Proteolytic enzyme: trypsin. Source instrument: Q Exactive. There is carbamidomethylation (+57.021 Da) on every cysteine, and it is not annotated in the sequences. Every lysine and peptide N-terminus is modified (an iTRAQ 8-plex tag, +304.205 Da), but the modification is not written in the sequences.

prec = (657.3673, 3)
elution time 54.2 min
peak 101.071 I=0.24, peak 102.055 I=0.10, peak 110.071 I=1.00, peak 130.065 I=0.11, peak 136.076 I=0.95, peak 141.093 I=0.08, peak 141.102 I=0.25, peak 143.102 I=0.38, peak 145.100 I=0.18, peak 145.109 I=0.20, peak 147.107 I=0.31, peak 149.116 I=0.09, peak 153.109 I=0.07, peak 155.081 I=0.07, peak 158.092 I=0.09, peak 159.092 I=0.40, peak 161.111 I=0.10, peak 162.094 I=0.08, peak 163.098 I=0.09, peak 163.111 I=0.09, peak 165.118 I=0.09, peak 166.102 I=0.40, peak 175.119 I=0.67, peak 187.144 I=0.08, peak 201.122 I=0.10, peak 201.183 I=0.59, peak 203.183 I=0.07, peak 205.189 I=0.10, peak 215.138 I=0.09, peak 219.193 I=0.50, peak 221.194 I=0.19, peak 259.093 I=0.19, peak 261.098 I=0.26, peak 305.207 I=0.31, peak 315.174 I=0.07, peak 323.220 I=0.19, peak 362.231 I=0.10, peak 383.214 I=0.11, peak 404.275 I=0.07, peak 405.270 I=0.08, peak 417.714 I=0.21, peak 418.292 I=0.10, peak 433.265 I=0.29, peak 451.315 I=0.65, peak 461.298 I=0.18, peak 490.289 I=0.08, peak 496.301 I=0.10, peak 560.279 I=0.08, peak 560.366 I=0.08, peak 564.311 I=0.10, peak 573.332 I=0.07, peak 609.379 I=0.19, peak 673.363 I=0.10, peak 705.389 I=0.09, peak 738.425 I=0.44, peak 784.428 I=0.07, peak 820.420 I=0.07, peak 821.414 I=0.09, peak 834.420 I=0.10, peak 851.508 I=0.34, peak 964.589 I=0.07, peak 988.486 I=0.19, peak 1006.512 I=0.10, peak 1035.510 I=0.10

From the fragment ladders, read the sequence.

The precursor, m/z 657.3673 with charge state 3+, has neutral mass 1969.080 Da.

The y series is read from the C-terminus and starts from water plus a proton (19.018):
y1 175.119: +156.101 = R
y3 383.214: +208.095 = perhaps A + H (order unknown)
y4 496.301: +113.087 = L/I
y5 609.379: +113.078 = L/I
y6 738.425: +129.046 = E
y7 851.508: +113.083 = L/I
y8 964.589: +113.081 = L/I
Gap between the last y ion and the whole peptide (MH+): 1005.50 = an open gap

b series (read from the N-terminus; start 1.007, a proton):
b1 362.231: +361.224 = G with the terminal +304.21
b2 433.265: +71.034 = A
b3 490.289: +57.024 = G
b5 705.389: +215.100 = perhaps N + T, or Q + S (order unknown)
b6 834.420: +129.031 = E
b8 1006.512: +172.092 = perhaps A + T (order unknown)

That gives GAG<gap 215.100>E<gap 172.092>LLELL<gap 208.095>R; these steps do not settle the rest. L = Leu or Ile.

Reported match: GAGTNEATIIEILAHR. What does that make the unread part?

215.100: TN, 215.091 by calculation
172.092: AT, 172.085 by calculation
208.095: AH, 208.096 by calculation
Peptide mass: 1969.090 Da (calculated).

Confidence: 0.99
Ions assigned: 102.055 -> imm(E), 110.071 -> imm(H), 158.092 -> y1-NH3, 175.119 -> y1, 362.231 -> b1, 383.214 -> y3, 405.270 -> a2, 433.265 -> b2, 490.289 -> b3, 496.301 -> y4, 573.332 -> b4-H2O, 609.379 -> y5, 705.389 -> b5, 738.425 -> y6, 834.420 -> b6, 851.508 -> y7, 964.589 -> y8, 988.486 -> b8-H2O, 1006.512 -> b8